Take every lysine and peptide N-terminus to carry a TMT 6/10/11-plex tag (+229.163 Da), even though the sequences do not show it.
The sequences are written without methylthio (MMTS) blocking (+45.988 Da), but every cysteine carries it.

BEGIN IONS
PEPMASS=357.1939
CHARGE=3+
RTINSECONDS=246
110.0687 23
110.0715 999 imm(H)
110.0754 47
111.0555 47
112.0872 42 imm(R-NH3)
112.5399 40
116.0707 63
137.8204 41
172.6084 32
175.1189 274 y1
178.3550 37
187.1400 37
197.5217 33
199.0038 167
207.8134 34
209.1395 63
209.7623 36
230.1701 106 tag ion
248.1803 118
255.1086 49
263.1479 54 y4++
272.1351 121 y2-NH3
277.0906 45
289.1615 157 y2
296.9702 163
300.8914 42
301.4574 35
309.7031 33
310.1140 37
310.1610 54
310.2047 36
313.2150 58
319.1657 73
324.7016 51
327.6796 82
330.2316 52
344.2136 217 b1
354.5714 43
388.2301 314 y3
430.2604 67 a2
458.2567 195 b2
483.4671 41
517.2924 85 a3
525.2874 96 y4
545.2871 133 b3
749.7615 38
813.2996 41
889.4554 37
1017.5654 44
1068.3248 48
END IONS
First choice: NNSHVNR
Match confidence: 99%
Other possibilities: none
Modifications: only the fixed ones
Chemical formula: C40[13C]4H73N16[15N]O14
Calculated monoisotopic mass: 1068.5627 Da
Precursor error: -2.7 ppm
Share of listed intensity explained: 60%
Backbone bonds with an ion: 6 of 6
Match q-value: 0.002

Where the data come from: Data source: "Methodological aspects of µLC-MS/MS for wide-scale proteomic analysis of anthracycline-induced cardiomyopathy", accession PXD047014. Species: Oryctolagus cuniculus. The study tests whether microflow LC-MS/MS can replace nanoflow LC-MS/MS for deep TMT-based proteomics, applied to rabbit left ventricular myocardium from severe daunorubicin-induced cardiomyopathy. Three daunorubicin-treated and three saline control rabbits were TMT-labelled, pooled, and analysed after 1D or 2D (high-pH fractionation) separation. Experimental condition: strain: New Zealand White; material: left ventricular myocardium; tmt channels: daunorubicin-treated and saline control, 3 animals each. Peptides were produced with trypsin as the protease. The mass spectrometer used was Q Exactive, with HCD as the fragmentation method.